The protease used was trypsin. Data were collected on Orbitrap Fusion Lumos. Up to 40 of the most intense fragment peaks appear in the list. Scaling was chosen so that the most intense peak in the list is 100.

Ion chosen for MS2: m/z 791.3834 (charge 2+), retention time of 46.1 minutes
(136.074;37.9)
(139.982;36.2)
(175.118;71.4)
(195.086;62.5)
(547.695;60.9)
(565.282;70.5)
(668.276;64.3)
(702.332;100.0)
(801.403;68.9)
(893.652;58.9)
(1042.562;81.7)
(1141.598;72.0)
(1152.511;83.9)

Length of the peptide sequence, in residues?
The peptide is 14 residues long.

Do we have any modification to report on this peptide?
No modifications to list.

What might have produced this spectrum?
HGDMVQLVHGMTTR (99%)

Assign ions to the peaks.
175.118 y1 | 565.282 y5 | 702.332 y6 | 801.403 y7 | 1042.562 y9 | 1141.598 y10 | 195.086 b2 | 668.276 b6

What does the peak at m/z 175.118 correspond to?
m/z 175.118: y1, the last residue (R), charge 1+.

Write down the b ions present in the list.
b2 and b6.

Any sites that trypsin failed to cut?
No, none.

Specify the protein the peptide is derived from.
Protein O-mannosyl-transferase 1 (POMT1, Q9Y6A1), residues 397 to 410.